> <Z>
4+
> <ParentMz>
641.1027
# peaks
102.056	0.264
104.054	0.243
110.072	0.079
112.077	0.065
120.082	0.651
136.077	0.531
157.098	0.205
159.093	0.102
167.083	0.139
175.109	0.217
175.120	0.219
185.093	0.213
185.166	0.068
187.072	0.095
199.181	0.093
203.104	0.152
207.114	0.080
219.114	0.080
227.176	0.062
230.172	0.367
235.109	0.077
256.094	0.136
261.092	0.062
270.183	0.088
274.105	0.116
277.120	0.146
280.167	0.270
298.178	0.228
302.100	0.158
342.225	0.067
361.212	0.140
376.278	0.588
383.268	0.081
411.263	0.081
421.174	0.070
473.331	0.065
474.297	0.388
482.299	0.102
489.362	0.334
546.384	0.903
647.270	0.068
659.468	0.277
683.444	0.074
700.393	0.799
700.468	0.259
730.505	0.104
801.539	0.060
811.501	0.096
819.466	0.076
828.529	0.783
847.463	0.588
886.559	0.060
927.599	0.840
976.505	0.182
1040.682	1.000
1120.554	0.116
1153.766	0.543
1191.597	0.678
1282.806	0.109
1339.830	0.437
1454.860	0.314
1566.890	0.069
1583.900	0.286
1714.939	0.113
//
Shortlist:
1. TTPSIIAYMEDGEILVGAPAK[+229.1629]R | 99%
Modifications: a TMT 6/10/11-plex tag on K21
Monoisotopic mass: 2560.3774 Da
Precursor error: +1.7 ppm
Bonds covered: 12 of 21
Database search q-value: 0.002
Protein match: Chaperone protein DnaK (dnaK, Q0K757)
Residues: 35-56
Protein's organism: Cupriavidus necator
Observed mass: 2560.382 Da
Peak annotations: Imm-E = 102.056, Imm-M = 104.054, Imm-Y = 136.077, int VG = 157.098, a2 = 175.109, y1 = 175.120, b2-H2O = 185.093, int GE = 187.072, int II-CO = 199.181, b2 = 203.104, int AY-CO = 207.114, int II = 227.176, cleaved tag = 230.172, int AY = 235.109, int ME = 261.092, int LVG = 270.183, int PSI-H2O = 280.167, int PSI = 298.178, int EDG = 302.100, y4-NH3^2 = 342.225, int ILVG = 383.268, int PSII = 411.263, int PSIIA = 482.299, y4-NH3 = 683.444, y4 = 700.468, y6-NH3 = 811.501, a8 = 819.466, y6 = 828.529, b8 = 847.463, y7 = 927.599, y8 = 1040.682, y9 = 1153.766, y10 = 1282.806, y11 = 1339.830, y12 = 1454.860, y13-NH3 = 1566.890, y13 = 1583.900, y14 = 1714.939

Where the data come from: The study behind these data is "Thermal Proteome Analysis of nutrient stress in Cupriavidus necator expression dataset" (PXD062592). Source species: Cupriavidus necator H16. The sample: strain: H16; material: cells. The proteins underwent trypsin digestion. These spectra were measured on Q Exactive. Charge deconvolution was applied to those fragments whose charge was readable.